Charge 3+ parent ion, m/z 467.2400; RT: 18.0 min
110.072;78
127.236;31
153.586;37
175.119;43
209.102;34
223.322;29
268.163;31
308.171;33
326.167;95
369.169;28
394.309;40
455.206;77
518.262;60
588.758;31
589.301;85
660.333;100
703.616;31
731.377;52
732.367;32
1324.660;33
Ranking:
#1 HAVM[Oxidation]LTAAASQQR, firm, 99%
PTMs: oxidation on M4
Error: -4.0 ppm
Share of listed intensity explained: 67%
Cleavages seen: 8 of 12
Protein: Putative ATPase, AAA family (NITMOv2_0800, A0A0K2G8G9)
Location: 57-69
Stretches of unproven order: H1-A2, L5-T6, S10-Q12
Assignments:
y1	175.119
y4	518.262
y5	589.301
y6	660.333
y7	731.377
b2	209.102
b3	308.171
b4	455.206
b6-18(2+)	326.167
imm. H	110.072

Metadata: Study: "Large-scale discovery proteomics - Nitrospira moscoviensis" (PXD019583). Taxonomy: Nitrospira moscoviensis. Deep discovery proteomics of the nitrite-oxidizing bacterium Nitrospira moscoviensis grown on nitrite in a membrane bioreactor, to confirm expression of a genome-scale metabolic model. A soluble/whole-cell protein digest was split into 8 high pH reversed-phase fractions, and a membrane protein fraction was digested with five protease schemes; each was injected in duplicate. The sample: run type: fraction series; strain: M-1; genome: NZ_CP011801.1; material: cells; medium: NOB mineral salts medium with nitrite; setting: membrane bioreactor, steady state; extract: soluble protein fraction, high pH reversed-phase fractionated; fraction: high pH fraction 5. Protease: trypsin. Instrument = Q Exactive.